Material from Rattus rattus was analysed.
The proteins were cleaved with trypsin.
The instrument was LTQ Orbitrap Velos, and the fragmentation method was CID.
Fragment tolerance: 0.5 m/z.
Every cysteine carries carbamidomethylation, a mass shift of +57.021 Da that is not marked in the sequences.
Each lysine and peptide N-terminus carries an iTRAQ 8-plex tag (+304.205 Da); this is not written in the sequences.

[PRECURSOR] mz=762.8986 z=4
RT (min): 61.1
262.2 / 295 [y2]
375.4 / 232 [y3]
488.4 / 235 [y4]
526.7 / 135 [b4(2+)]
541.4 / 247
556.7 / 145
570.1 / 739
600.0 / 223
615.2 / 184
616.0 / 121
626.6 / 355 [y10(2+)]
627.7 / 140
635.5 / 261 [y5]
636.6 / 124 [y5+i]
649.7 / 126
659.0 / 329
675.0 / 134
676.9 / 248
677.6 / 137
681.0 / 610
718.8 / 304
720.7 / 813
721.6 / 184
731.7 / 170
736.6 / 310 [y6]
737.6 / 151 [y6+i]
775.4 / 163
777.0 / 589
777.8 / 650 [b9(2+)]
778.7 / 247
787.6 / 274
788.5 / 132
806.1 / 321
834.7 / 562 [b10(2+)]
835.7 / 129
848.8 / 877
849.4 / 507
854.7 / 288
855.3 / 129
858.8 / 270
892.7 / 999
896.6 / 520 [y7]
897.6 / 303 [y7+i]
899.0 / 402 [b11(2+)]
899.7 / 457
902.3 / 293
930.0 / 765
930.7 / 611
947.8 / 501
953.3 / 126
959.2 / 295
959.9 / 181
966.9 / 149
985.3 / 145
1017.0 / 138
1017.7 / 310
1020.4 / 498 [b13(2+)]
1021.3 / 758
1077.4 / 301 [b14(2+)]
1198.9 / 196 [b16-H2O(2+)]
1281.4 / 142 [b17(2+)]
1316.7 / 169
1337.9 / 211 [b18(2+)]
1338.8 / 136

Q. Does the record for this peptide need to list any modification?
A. No.

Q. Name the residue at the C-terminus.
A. R (arginine).

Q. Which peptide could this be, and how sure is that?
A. SKEVSDGENLEQDLCTFLISR
Confidence: almost certain

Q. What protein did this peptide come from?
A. Phosphatidylinositol 3-kinase catalytic subunit type 3 (Pik3c3, O88763, Rattus norvegicus), residues 462 to 482.

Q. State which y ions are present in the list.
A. y2, y3, y4, y5, y6, y7 and y10.